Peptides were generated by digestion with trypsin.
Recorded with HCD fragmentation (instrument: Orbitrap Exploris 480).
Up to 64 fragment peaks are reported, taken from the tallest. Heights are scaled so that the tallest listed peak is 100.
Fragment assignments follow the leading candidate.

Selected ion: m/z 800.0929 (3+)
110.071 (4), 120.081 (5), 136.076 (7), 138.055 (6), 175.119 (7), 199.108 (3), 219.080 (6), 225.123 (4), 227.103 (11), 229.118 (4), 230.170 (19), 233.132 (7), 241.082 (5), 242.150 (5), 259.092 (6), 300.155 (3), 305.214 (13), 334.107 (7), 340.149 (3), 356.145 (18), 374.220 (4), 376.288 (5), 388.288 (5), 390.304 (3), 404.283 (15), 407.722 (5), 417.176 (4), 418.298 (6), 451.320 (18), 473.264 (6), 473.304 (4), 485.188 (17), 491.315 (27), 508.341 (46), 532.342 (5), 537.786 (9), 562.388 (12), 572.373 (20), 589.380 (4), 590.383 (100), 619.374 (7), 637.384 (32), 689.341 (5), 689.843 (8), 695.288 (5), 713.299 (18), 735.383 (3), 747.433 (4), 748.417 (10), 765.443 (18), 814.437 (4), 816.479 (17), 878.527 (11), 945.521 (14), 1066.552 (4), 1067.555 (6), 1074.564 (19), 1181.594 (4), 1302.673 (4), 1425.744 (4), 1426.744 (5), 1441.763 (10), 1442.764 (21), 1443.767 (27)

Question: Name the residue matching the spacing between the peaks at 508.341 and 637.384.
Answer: A gap of 129.043 fits glutamate (E), residue mass 129.043.

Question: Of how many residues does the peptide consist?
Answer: 16 residues long.

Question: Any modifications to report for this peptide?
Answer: Yes. Present: a TMTpro tag on the N-terminus, oxidation on M11 and a TMTpro tag on K16.

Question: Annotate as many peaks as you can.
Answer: {"y(1)": 451.320, "y(2)": 508.341, "y(3)": 637.384, "y(4)": 765.443, "y(5)": 878.527, "b(1)": 404.283, "b(2)": 491.315, "b(3)": 590.383, "b(5)": 816.479, "b(6)": 945.521, "b(7)": 1074.564, "b(9)": 1302.673, "y(3)-18": 619.374, "y(4)-18": 747.433, "y(4)-17": 748.417, "y(4)-18^2": 374.220, "b(2)-18": 473.304, "b(3)-18": 572.373, "a(1)": 376.288, "a(3)": 562.388, "internal-PE-28": 199.108, "internal-AM(+15.99)": 219.080, "internal-PE": 227.103, "internal-LD": 229.118, "internal-EE-18": 241.082, "internal-LQ": 242.150, "internal-EE": 259.092, "internal-LDA": 300.155, "internal-DAM(+15.99)": 334.107, "internal-PEE": 356.145, "internal-PEEE": 485.188, "internal-PEEELD": 713.299, "intact tag": 305.214}

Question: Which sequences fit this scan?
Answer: (+304.21)-VSVPEEELDAM(+15.99)LQEGK(+304.21)
Confidence: 0.99
Competing matches: nothing close

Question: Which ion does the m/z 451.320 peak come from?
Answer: The ion y(1) accounts for m/z 451.320: the last residue (K), charge 1+.

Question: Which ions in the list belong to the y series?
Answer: y1, y2, y3, y4 and y5.

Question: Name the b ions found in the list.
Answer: b1, b2, b3, b5, b6, b7 and b9.